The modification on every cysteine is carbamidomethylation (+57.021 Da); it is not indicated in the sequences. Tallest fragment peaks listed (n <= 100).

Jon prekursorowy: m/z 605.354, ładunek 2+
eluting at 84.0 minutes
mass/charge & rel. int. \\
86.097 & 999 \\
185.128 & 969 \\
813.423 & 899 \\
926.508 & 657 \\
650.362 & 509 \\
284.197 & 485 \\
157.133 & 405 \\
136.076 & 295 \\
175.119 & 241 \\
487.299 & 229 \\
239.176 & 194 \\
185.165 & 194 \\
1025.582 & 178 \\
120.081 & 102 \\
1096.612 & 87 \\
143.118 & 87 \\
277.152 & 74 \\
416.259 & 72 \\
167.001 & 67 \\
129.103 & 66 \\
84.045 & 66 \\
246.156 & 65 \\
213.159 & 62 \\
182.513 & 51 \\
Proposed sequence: LAVLYYALGAR
Probability: 99%
Modified residues: none | Elemental formula: C58H92N14O14 | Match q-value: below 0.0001 | Measured neutral mass: 1208.693 Da | Order not fixed by the main ion series: L8-G9
Fragment annotation: 86.10 -> immonium L/I, 185.13 -> b2, 813.42 -> y7, 926.51 -> y8, 650.36 -> y6, 284.20 -> b3, 157.13 -> a2, 136.08 -> immonium Y, 175.12 -> y1, 487.30 -> y5, 185.17 -> int(VL-CO), 1025.58 -> y9, 1096.61 -> y10, 277.15 -> int(LY), 416.26 -> y4, 246.16 -> y2, 213.16 -> int(VL)

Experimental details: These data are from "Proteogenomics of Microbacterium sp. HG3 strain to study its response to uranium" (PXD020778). Origin (species): Microbacterium sp. The sample: strain: HG3. The digest was prepared with trypsin. Mass spectrometer: Q Exactive HF.